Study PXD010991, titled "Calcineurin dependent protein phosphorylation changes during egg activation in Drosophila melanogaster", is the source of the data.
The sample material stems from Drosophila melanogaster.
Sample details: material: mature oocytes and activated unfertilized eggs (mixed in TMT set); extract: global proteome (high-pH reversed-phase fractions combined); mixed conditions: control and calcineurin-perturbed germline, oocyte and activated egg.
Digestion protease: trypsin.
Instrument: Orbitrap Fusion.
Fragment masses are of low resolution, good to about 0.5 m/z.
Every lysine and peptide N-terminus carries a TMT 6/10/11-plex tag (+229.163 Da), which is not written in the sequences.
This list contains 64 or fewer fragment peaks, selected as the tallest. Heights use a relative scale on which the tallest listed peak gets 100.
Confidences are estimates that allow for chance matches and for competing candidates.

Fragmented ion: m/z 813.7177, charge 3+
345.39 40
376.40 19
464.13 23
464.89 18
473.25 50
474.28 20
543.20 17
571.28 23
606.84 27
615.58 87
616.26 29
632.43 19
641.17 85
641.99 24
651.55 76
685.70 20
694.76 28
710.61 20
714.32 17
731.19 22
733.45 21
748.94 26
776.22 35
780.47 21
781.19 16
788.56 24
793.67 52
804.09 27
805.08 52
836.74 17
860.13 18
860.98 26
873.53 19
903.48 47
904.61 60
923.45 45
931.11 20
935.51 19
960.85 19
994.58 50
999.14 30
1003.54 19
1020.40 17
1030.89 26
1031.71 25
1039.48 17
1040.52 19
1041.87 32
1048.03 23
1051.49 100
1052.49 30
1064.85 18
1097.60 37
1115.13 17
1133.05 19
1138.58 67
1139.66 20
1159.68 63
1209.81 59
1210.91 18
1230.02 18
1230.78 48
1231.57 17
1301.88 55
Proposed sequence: TSEDAAVGAQAASGADS[Phospho]PAQVAR
How sure: 99%
Mods: phosphorylation on S17 | Error: +1.4 ppm | Bonds covered: 12 of 22 | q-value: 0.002 | From protein: RNA polymerase II-associated factor 1 homolog (atms, Q9VN55) | Residues: 397-419 | Precursor neutral mass: 2438.131 Da | Order not fixed by the main ion series: T1-A5, A6-V7, G8-Q10, D16-A19
Ions assigned: y3 345.39; y4 473.25; y4 iso1 474.28; b11 2+ 616.26; y13 2+ 641.17; b12 2+ 651.55; y7-H3PO4 710.61; b5 733.45; p-H3PO4 3+ 781.19; y18-H3PO4 2+ 805.08; b7 903.48; y8 923.45; y9 994.58; b20-H3PO4 2+ 999.14; y11-H3PO4 1040.52; b20 2+ 1048.03; y10 1051.49; y10 iso1 1052.49; b21 2+ 1097.60; b22 2+ 1133.05; y11 1138.58; y11 iso1 1139.66; b10 1159.68; y12 1209.81; y12 iso1 1210.91; b11 1230.78; b12 1301.88